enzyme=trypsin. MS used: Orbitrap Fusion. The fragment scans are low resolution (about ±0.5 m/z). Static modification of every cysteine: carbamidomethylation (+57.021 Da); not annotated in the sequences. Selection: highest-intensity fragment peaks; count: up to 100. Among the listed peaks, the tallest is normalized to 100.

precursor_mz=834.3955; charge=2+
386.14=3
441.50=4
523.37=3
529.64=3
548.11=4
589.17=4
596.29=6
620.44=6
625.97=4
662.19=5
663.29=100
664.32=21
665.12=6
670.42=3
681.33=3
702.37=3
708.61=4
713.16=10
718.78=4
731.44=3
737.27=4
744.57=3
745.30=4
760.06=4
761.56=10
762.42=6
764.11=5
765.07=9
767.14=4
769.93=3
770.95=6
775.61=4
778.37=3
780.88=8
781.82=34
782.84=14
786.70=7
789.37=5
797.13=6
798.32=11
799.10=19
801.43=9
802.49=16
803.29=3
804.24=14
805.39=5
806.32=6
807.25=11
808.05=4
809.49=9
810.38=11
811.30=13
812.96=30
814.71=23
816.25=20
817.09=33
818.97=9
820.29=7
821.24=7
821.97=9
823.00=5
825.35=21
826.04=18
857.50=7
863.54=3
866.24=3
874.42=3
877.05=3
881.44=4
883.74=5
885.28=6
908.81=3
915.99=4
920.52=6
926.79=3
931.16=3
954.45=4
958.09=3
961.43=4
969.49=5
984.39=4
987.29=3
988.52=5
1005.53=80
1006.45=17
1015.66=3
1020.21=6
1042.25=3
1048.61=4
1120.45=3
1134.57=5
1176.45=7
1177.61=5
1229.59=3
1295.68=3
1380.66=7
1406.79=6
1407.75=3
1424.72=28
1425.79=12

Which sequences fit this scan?
* VYREDPCQQFTPK: confident

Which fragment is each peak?
b(5) = 663.29, y(8) = 1005.53, b(11) = 1424.72, b(5) isotope = 664.32, parent-H2O++ = 825.35, y(8) isotope = 1006.45, b(11) isotope = 1425.79, b(12)++ = 761.56, b(11)++ = 713.16, b(9) = 1176.45, b(11)-H2O = 1406.79, y(5) = 620.44, b(7) = 920.52, y(8)-NH3 = 988.52, b(9) isotope = 1177.61, b(8) = 1048.61, y(6)-NH3 = 731.44, y(9) = 1120.45

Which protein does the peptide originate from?
Fructose-1,6-bisphosphatase class 3 (fbp, A0AAC9W1U4), residues 284 to 296.

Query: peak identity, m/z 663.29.
Peak m/z 663.29 -> b(5): the first 5 residues (VYRED), charge 1+.

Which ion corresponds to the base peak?
The peak at m/z 663.29 is b(5): the first 5 residues (VYRED), charge 1+.

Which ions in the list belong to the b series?
b5, b7, b8, b9, b11 and b12.